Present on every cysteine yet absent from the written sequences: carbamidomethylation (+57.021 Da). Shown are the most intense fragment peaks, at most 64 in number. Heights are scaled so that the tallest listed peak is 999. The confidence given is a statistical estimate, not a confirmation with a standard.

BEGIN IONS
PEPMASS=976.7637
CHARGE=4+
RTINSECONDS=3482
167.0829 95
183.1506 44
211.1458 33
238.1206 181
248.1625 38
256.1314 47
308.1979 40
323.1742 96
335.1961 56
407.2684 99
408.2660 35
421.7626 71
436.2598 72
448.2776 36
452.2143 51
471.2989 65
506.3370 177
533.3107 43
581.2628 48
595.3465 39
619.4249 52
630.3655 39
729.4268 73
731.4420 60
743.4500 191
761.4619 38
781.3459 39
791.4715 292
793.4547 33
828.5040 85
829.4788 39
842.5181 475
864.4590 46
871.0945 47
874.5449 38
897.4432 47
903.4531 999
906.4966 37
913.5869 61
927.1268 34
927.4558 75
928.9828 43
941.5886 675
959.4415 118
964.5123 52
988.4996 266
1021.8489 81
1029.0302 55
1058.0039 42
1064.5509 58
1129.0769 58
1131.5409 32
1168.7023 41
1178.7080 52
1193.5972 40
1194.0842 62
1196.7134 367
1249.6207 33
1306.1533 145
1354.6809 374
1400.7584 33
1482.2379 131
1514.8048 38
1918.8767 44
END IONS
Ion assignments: y2 +TK = 248.1625, y3 +S = 335.1961, y4 +L = 448.2776, y5 +F = 595.3465, y7 +PV = 791.4715, y8 +D = 906.4966, y12 = 1400.7584, y14 +GG = 1514.8048, y17^2+ +AAA = 864.4590, y18^2+ +E = 928.9828, y19^2+ +A = 964.5123, y20^2+ +E = 1029.0302, y21^2+ +A = 1064.5509, y22^2+ +E = 1129.0769, y23^2+ +E = 1193.5972, y25^2+ +PQ = 1306.1533, y25^3+ = 871.0945, y26^2+ +P = 1354.6809, y26^3+ = 903.4531, y27^3+ +A = 927.1268, y29^2+ +PS = 1482.2379, y29^3+ = 988.4996, b2 +LP = 211.1458, b3 +P = 308.1979, b5 +GA = 436.2598, b6 +P = 533.3107, b7 +P = 630.3655, b8 +L = 743.4500, b9 +V = 842.5181, b10 +V = 941.5886, b13 +PSA = 1196.7134, b13-H2O = 1178.7080, a2 = 183.1506, a5 = 408.2660, internal-PSA-H2O = 238.1206, internal-PSA = 256.1314, internal-PPQ = 323.1742, internal-PPLV = 407.2684, internal-PPQE = 452.2143, internal-PPLVV = 506.3370, internal-PPQEE = 581.2628, y27^3+ isotope = 927.4558
Possible sequences:
1. LPPGAPPLVVPSAPPQEEAEAEAAAGGPHFLDPVFLSTK, 98%
PTMs: none | Elemental formula: C180H275N43O54 | Calculated mass: 3903.0095 Da | Intensity explained: 82% | Backbone bonds with an ion: 26 of 38 | From protein: Arrestin domain-containing protein 1 (ARRDC1, Q8N5I2) | Neutral mass: 3903.026 Da

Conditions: The material is from Homo sapiens. Fragmentation used: HCD.